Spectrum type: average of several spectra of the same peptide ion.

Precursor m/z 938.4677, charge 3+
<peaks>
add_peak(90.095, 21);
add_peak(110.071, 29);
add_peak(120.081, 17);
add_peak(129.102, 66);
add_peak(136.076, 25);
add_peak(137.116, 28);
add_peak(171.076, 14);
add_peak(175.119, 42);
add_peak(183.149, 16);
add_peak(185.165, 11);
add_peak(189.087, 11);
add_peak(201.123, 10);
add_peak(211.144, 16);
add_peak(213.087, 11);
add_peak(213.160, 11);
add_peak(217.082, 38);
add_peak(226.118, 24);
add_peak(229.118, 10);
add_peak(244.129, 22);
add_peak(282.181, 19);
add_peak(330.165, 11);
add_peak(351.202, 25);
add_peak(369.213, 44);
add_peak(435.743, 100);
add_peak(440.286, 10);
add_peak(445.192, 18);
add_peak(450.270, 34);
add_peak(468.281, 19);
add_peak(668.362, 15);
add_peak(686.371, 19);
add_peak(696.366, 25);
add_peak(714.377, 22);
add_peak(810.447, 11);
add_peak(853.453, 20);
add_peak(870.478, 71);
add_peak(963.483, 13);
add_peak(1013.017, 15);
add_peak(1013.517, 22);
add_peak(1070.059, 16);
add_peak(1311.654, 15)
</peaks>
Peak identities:
y1-H2O: 129.102
immonium H: 110.071
immonium F: 120.081
y13: 1311.654
Shortlist:
1. SFETSMHRLGASVVGFSDSANTSLGKK: tentative

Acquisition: The specimen is from Escherichia coli. Precursor fragmentation: HCD.